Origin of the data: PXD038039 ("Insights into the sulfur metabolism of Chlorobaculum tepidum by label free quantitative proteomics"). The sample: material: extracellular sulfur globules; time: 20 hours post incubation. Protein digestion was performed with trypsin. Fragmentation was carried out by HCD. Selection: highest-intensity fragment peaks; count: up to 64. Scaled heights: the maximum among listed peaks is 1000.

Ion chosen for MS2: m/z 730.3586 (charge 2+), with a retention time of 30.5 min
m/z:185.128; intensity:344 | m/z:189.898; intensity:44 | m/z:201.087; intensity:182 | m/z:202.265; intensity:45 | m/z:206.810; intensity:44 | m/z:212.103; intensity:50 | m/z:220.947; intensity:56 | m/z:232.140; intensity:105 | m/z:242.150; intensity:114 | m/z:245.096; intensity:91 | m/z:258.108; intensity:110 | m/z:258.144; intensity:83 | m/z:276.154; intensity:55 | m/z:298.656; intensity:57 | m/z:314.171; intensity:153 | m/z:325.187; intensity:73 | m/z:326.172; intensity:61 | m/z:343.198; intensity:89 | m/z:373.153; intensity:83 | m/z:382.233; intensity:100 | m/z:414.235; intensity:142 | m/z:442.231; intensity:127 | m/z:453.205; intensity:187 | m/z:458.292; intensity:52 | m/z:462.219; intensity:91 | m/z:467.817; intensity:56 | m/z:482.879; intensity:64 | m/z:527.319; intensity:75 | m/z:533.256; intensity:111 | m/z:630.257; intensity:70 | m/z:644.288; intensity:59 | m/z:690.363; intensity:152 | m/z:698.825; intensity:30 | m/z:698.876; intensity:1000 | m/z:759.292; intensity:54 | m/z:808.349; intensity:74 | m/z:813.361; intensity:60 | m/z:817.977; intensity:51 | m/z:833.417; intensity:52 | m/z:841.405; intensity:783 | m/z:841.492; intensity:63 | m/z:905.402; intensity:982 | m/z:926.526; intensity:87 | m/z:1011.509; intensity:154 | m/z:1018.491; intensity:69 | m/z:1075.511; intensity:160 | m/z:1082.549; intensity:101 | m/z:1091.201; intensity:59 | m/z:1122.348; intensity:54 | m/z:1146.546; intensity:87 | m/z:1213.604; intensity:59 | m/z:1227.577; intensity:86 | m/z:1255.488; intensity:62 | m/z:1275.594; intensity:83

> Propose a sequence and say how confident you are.
LAEAGLPM(ox)QAGEEK
Conf.: very high, 99%

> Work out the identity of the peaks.
b2 185.128
internal AGL 242.150
internal EAG 258.108
y2-H2O 258.144
y2 276.154
b3 314.171
internal PM(ox)Q 373.153
a5 414.235
b5 442.231
y8 2+ 453.205
y4 462.219
y5 533.256
internal PM(ox)QAGE 630.257
y6-NH3 644.288
y7 808.349
y8-CH4SO 841.405
y8 905.402
y10-CH4SO 1011.509
y9 1018.491
y10 1075.511
y11-CH4SO 1082.549
y11 1146.546
y12 1275.594

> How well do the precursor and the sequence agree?
We calculate m/z 730.3585, so the error is +0.1 ppm.

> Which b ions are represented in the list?
b2, b3 and b5.

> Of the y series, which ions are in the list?
y2, y4, y5, y7, y8, y9, y10, y11 and y12.